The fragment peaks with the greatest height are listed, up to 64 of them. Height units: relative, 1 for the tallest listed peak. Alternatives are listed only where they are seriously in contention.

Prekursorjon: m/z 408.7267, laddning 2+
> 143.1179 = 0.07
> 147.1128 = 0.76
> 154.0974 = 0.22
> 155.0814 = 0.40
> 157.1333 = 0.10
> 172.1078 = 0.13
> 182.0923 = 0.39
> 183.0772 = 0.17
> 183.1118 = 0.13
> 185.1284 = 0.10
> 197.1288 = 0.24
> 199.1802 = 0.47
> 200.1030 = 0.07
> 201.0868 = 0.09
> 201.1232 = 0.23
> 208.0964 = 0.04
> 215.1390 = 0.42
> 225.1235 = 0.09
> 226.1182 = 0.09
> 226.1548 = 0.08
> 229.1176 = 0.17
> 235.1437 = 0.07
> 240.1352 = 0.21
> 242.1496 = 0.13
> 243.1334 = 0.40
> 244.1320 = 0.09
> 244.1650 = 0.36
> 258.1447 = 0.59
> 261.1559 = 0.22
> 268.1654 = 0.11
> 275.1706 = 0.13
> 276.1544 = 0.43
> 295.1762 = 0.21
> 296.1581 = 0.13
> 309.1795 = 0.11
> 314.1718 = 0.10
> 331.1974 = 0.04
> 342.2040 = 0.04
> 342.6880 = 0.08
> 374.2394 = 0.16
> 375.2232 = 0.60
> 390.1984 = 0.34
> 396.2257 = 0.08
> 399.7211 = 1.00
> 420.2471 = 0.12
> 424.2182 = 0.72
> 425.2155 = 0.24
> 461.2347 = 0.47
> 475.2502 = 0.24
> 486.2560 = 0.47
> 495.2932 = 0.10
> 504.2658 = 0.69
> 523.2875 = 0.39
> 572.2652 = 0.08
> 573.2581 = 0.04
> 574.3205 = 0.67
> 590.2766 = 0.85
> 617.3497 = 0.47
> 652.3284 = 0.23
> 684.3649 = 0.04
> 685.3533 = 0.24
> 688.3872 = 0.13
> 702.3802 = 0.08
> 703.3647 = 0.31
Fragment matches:
147.1128  y1
199.1802  a2
226.1548  y2-H2O
244.1650  y2
314.1718  y3-NH3
331.1974  y3
342.2040  b3
399.7211  p-H2O++
475.2502  y5
486.2560  b5
572.2652  y6-H2O
573.2581  y6-NH3
590.2766  y6
652.3284  b7-H2O
685.3533  y7-H2O
703.3647  y7
Best candidate: LLDGSSPK
P(correct): 90%
Calculated mass: 815.4389 Da; Explained intensity: 32%; Cleavages seen: 6 of 7; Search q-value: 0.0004; Observed mass: 815.439 Da; Order not shown by the fragments: G4-S5
Probable co-eluting peptide: QALEVEK, charge 2, m/z 408.73; its peaks: b2 200.1030, y2 276.1544, y3 375.2232, y4 504.2658, y5 617.3497, y6 688.3872

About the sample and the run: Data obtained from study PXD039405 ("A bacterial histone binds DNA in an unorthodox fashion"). Sample details: organism: Bdellovibrio bacteriovorus; material: cells; extract: whole cell extract; method: Q Exactive, HCD, 120 min gradient. The proteins were cleaved with trypsin. Peptide fragmentation: HCD.